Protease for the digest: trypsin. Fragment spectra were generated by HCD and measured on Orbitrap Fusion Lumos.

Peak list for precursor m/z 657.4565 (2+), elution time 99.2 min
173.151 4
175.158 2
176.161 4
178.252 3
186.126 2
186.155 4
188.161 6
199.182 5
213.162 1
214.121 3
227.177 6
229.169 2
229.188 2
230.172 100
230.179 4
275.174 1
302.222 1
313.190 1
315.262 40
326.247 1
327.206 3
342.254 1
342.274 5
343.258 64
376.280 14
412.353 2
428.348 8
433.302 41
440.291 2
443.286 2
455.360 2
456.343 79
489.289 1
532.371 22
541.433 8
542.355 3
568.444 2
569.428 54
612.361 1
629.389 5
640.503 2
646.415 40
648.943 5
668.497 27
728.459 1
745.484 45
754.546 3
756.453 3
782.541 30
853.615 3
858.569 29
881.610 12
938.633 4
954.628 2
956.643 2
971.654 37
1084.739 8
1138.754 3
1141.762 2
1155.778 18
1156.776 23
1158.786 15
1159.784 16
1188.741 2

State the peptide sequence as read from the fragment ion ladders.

The precursor sits at m/z 657.4565 with charge 2+, so the neutral mass is 1312.898 Da.

y ions read from the C-terminal end; the starting point is water plus a proton (19.018):
y1 376.280: +357.262 = K(+229.16)
y2 433.302: +57.022 = G
y3 532.371: +99.069 = V
y4 646.415: +114.044 = N
y5 745.484: +99.069 = V
y6 858.569: +113.085 = L/I
y7 971.654: +113.085 = L/I
How far from the last y ion to MH+? 342.25 = L/I with the terminal +229.16

Starting from a proton (1.007), the b series reads from the N-terminus:
b1 343.258: +342.251 = L/I with the terminal +229.16
b2 456.343: +113.085 = L/I
b3 569.428: +113.085 = L/I
b4 668.497: +99.069 = V
b5 782.541: +114.044 = N
b6 881.610: +99.069 = V
b7 938.633: +57.023 = G
End of the b ladder to MH+ - H2O: 357.26 = K(+229.16)

Matched peptide: [TMT6plex]-ILIVNVGK[TMT6plex]. Calculated mass: 1312.885 Da. The mass differences alone cannot distinguish L from I.

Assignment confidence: confident, 99%
Assigned peaks:
tag ion: 230.172
b2: 456.343
b1: 343.258
b3: 569.428
y5: 745.484
y2: 433.302
y4: 646.415
a1: 315.262
y7: 971.654
b5: 782.541
y6: 858.569
b4: 668.497
y3: 532.371
y1: 376.280
b6: 881.610
a3: 541.433
a2: 428.348
LI internal: 227.177
precursor-NH3++: 648.943
LI-CO internal: 199.182
y4-NH3: 629.389
b7: 938.633
a6: 853.615
a5: 754.546
IVN internal: 327.206
VN internal: 214.121
y7-NH3: 954.628
a4: 640.503
VN-CO internal: 186.126
LIVN internal: 440.291
LIV internal: 326.247
y5-NH3: 728.459
IV internal: 213.162
VNV internal: 313.190